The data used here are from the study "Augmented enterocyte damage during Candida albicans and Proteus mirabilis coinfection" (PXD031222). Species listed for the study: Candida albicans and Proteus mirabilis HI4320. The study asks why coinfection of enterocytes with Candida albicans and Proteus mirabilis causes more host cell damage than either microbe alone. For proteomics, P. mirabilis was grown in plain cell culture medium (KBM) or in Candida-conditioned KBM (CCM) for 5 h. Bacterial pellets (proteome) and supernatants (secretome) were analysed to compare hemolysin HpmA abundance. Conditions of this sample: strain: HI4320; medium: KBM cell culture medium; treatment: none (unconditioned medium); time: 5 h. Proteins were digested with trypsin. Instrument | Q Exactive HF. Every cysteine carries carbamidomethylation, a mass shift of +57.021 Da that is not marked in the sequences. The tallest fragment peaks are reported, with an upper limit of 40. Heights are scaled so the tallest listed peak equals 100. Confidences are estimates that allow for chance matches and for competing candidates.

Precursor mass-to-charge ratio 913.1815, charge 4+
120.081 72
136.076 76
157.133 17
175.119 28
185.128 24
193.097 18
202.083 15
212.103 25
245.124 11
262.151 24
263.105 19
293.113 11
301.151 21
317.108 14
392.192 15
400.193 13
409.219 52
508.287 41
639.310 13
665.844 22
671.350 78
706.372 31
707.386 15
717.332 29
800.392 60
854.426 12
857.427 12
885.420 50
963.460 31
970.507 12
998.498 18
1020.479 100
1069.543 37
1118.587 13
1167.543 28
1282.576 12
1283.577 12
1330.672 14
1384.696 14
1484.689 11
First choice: ENRPGYPAIAISDVSHISCVSNDFGYEYVFSR
Chance of being right: 99%
Mods: only the fixed ones | Calculated mass: 3648.6943 Da | Precursor mass error: +0.7 ppm | Share of listed intensity explained: 84% | Bond coverage: 17 of 31 | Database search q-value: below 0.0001 | Neutral mass: 3648.697 Da | Stretches of unproven order: E1-R3, P4-Y6, P7-A8, I11-D13, V14-H16, I17-N22
What each peak is: 120.081 immonium F, 136.076 immonium Y, 157.133 int AI-CO, 175.119 y1, 185.128 int AI, 202.083 int SN, 245.124 y2-NH3, 262.151 y2, 293.113 int YE, 301.151 int VSN, 317.108 int SND, 392.192 y3-NH3, 400.193 b3, 409.219 y3, 508.287 y4, 671.350 y5, 717.332 b6, 800.392 y6, 854.426 b16^2, 857.427 a8, 885.420 b8, 963.460 y7, 970.507 a9, 998.498 b9, 1020.479 y8, 1069.543 b10, 1167.543 y9, 1282.576 y10, 1283.577 y10+i, 1384.696 b13